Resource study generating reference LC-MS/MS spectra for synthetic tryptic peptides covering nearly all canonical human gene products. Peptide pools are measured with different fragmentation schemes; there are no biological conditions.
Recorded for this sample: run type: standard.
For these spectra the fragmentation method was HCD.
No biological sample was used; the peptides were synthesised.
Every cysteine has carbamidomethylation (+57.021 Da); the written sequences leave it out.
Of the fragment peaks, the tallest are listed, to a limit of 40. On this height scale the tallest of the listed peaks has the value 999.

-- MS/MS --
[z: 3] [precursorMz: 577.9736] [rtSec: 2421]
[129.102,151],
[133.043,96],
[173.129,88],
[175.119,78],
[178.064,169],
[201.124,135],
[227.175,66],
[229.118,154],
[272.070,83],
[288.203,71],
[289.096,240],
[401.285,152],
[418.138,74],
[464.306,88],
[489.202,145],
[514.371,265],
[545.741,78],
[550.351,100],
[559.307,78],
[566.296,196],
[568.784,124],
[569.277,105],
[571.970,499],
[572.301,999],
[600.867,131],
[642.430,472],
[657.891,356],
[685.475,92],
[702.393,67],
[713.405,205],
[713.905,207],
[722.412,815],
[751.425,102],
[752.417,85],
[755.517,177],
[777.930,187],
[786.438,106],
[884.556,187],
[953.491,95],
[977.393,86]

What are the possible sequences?
CQENTSKEIQLLLR - very strong

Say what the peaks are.
572.301 -> precursor-17^3+; 722.412 -> y12^2+; 571.970 -> precursor-18^3+; 642.430 -> y5; 657.891 -> y11^2+; 514.371 -> y4; 289.096 -> b2; 713.905 -> y12-17^2+; 713.405 -> y12-18^2+; 884.556 -> y7; 777.930 -> y13-17^2+; 755.517 -> y6; 401.285 -> y3; 489.202 -> b8^2+; 600.867 -> y10^2+; 786.438 -> y13^2+; 550.351 -> y9^2+; 133.043 -> a1; 977.393 -> b8; 272.070 -> b2-17; 545.741 -> b9^2+; 175.119 -> y1; 418.138 -> b3; 288.203 -> y2; 227.175 -> int(LL)

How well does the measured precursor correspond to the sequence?
From the calculated m/z, 577.9734, an error of +0.3 ppm follows.

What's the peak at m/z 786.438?
You are looking at y13^2+ at m/z 786.438, which corresponds to the last 13 residues (QENTSKEIQLLLR), charge 2+.

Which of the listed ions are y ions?
y1, y2, y3, y4, y5, y6, y7, y9, y10, y11, y12 and y13.